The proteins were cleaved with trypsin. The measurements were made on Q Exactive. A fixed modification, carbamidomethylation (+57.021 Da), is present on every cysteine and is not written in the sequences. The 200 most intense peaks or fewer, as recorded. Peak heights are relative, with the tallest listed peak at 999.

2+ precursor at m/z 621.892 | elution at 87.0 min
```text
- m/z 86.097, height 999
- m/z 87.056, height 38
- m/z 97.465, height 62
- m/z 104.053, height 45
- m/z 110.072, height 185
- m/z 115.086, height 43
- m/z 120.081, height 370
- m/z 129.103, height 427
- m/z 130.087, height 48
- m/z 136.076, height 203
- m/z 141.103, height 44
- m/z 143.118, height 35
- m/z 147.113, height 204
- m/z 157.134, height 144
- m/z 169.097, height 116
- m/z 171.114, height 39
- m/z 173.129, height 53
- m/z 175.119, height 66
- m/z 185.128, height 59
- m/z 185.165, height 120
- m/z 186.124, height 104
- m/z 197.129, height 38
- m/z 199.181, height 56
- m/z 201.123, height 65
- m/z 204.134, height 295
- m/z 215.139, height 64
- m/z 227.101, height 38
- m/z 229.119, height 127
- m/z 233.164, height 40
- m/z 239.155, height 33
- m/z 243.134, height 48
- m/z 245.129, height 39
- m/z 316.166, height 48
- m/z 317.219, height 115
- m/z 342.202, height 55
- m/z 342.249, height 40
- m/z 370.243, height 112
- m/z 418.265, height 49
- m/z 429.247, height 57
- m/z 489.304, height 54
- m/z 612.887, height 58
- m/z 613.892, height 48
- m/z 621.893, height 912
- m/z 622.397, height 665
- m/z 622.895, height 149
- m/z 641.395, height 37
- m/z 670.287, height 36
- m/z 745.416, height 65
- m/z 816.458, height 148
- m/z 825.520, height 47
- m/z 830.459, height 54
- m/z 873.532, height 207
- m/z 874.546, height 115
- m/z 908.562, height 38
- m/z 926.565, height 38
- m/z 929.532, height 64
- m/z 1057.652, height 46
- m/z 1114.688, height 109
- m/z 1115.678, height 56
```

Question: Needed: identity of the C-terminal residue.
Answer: The residue is lysine (K).

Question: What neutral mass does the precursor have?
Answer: By the relation M = (m/z − 1.00728) × 2, M is 1241.769 Da.

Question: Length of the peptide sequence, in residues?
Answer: Its length is 13 residues.

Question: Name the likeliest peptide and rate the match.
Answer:
1. KGAISALLATLGK - high, 99%

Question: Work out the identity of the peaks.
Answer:
imm(L/I)	86.097
y1-H2O	129.103
y1-NH3	130.087
int LG-CO	143.118
y1	147.113
int AI-CO	157.134
b2-NH3	169.097
int LG	171.114
int IS-CO	173.129
int AI	185.128
b2	186.124
int TL-H2O	197.129
int IS	201.123
y2	204.134
int TL	215.139
y3	317.219
a4	342.249
b4	370.243
y4	418.265
y5	489.304
parent-H2O^2+	612.887
parent^2+	621.893
parent^2+ M+1	622.397
parent^2+ M+2	622.895
b7	641.395
b9	825.520
y9	873.532
b10-H2O	908.562
b10	926.565
y11	1057.652
y12	1114.688

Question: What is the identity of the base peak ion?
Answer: The signal at m/z 86.097 is annotated imm(L/I): the immonium ion of leucine or isoleucine.

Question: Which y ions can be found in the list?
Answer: y1, y2, y3, y4, y5, y9, y11 and y12.

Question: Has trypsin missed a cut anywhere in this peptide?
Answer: 1 skipped, after K1.